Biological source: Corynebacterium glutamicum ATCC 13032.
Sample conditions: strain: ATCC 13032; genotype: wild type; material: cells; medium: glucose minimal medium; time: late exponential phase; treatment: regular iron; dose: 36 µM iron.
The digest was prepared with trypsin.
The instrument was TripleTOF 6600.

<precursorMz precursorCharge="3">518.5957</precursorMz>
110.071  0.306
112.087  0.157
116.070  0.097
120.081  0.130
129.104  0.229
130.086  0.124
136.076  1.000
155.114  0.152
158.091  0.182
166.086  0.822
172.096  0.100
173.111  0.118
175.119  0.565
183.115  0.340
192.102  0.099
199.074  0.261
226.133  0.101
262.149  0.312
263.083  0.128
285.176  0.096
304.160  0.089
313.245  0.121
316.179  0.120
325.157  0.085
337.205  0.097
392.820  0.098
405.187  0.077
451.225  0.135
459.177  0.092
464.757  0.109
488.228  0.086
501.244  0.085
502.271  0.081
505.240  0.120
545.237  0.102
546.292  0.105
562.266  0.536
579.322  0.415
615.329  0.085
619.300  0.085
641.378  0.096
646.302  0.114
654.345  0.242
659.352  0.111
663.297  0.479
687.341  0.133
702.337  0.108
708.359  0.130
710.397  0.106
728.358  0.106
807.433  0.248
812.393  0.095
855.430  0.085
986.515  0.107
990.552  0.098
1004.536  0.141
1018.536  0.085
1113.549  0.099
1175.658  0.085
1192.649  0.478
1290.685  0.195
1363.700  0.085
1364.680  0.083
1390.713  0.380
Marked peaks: y1 (175.119), y2 (304.160), y3 (451.225), y4 (579.322), y5 (708.359), y6 (807.433), y9(2+) (546.292), y10 (1192.649), y11(2+) (654.345), b9(2+) (488.228), y1-NH3 (158.091), y8-NH3(2+) (502.271), imm(R-NH3) (112.087), imm(F) (120.081)
Plausible peptides:
* VM[Oxidation]DTAGRVEKFER, high
Formula: C65H108N20O22S
Protein: Large ribosomal subunit protein bL31B (rpmE2, Q8NS12)
Position in protein: 64-76
Taxon: Corynebacterium glutamicum
Precursor neutral mass: 1552.765 Da